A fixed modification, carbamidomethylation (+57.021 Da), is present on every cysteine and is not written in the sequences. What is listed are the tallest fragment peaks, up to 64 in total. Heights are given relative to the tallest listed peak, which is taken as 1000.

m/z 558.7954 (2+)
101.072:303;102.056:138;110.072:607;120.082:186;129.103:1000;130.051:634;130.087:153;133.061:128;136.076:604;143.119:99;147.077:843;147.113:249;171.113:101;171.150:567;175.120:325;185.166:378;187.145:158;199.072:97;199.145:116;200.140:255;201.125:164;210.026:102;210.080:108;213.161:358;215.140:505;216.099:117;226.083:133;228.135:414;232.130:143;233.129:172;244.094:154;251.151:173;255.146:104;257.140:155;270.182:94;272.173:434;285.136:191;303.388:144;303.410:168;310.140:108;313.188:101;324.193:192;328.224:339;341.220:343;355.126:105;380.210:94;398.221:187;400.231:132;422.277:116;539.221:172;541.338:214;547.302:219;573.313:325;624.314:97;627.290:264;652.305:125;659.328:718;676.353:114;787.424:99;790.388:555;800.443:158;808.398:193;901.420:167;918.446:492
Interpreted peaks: immonium Q = 101.07; immonium E = 102.06; immonium F = 120.08; a2+ = 171.15; y1+ = 175.12; b2+ = 199.15; y2-NH3+ = 255.15; y2+ = 272.17; y3+ = 400.23; y4+ = 547.30; y6+ = 790.39; y7-NH3+ = 901.42; y7+ = 918.45
Ranking:
- VVQNEFQPR (0.99)
PTMs: none
Chemical formula: C49H77N15O15
Calculated monoisotopic mass: 1115.5724 Da
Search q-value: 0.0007
From protein: Mitochondrial ribonuclease P protein 1 homolog (rswl, Q7JUX9)
Species: Drosophila melanogaster
Residues whose order the peaks leave open: N4-E5

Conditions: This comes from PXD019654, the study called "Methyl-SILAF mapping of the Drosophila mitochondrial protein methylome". This one is from Drosophila melanogaster. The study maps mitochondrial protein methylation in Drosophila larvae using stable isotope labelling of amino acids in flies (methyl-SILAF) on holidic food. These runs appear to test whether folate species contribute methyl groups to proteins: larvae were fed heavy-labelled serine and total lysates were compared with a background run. Peptides were generated by digestion with trypsin. Fragmentation method: HCD.